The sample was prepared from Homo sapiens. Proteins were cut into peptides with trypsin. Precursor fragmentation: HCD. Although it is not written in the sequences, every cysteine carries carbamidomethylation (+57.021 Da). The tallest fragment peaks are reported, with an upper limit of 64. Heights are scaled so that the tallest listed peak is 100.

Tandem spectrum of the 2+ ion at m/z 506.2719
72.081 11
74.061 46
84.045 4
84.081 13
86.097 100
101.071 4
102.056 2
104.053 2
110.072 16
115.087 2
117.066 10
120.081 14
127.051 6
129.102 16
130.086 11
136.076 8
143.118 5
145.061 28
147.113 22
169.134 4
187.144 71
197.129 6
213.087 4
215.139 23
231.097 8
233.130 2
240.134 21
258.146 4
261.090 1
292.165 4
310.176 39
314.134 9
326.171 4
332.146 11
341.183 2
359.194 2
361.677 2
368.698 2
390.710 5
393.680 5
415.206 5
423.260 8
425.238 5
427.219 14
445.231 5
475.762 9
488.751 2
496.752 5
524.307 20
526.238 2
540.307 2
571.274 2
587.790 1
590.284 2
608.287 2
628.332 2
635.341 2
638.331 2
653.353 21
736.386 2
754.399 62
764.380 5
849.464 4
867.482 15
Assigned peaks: 147.113 [y1] | 310.176 [y2] | 423.260 [y3] | 524.307 [y4] | 653.353 [y5] | 754.399 [y6] | 867.482 [y7] | 145.061 [b1] | 258.146 [b2] | 359.194 [b3] | 129.102 [y1-18] | 130.086 [y1-17] | 292.165 [y2-18] | 635.341 [y5-18] | 736.386 [y6-18] | 368.698 [y6-18^2+] | 849.464 [y7-18] | 425.238 [y7-18^2+] | 240.134 [b2-18] | 341.183 [b3-18] | 571.274 [b5-18] | 117.066 [a1] | 187.144 [int. LT-28] | 197.129 [int. LT-18] | 213.087 [int. TE-18] | 215.139 [int. LT] | 231.097 [int. TE] | 314.134 [int. TET-18] | 332.146 [int. TET] | 445.231 [int. LTET] | 74.061 [imm T] | 84.045 [imm E-18] | 84.081 [imm K-17] | 86.097 [imm L/I] | 102.056 [imm E] | 136.076 [imm Y]
Call: [Carbamyl]-TLTETIYK (99%)
Modifications: carbamylation on the N-terminus; Chemical formula: C45H74N10O16; Calculated monoisotopic mass: 1010.5284 Da; From protein: 7SK snRNA methylphosphate capping enzyme (MEPCE, Q7L2J0); Order not shown by the fragments: none